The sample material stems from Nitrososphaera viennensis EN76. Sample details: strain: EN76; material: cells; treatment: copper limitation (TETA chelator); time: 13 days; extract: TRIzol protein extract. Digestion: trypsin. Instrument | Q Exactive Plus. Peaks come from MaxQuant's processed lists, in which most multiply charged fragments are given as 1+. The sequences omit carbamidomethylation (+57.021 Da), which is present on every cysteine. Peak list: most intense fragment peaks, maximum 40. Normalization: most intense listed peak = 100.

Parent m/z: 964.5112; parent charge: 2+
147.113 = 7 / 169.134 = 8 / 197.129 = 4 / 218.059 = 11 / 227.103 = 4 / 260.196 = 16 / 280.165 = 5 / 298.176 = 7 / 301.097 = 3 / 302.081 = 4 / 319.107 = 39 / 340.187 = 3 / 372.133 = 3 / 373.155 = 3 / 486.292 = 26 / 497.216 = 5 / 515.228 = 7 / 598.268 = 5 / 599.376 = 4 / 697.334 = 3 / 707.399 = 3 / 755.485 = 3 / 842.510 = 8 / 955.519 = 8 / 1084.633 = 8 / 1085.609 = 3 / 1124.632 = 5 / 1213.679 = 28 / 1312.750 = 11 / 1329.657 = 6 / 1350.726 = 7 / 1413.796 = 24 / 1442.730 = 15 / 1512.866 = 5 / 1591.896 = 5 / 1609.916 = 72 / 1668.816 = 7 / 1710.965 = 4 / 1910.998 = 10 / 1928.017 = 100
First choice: CGTPVTVEELSRLPEIK
Reliability: 99%
Runners-up: none
Elemental formula: C83H142N22O28S | Calculated monoisotopic mass: 1927.0085 Da | Error: -0.3 ppm | Bonds covered: 13 of 16 | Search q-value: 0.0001 | Protein match: DNA-directed RNA polymerase subunit Rpo12 (rpoP, A0A060HJI9) | Location: 18-34 | Taxon: Nitrososphaera viennensis | Stretches of unproven order: C1-G2, E9-L10, P14-E15
Ion assignments: y1+ = 147.11; internal PV-CO = 169.13; internal PV = 197.13; b2+ = 218.06; internal PE = 227.10; y2+ = 260.20; internal TPV-H2O = 280.17; internal TPV = 298.18; b3-H2O+ = 301.10; b3+ = 319.11; internal LPE = 340.19; y4+ = 486.29; b5-H2O+ = 497.22; b5+ = 515.23; b6-H2O+ = 598.27; y5+ = 599.38; b7-H2O+ = 697.33; y12++ = 707.40; y6+ = 755.49; y7+ = 842.51; y9+ = 1084.63; y10+ = 1213.68; y11+ = 1312.75; b12+ = 1329.66; y12+ = 1413.80; b13+ = 1442.73; y13+ = 1512.87; y14-H2O+ = 1591.90; y14+ = 1609.92; b15+ = 1668.82; y15+ = 1710.97; p+ = 1928.02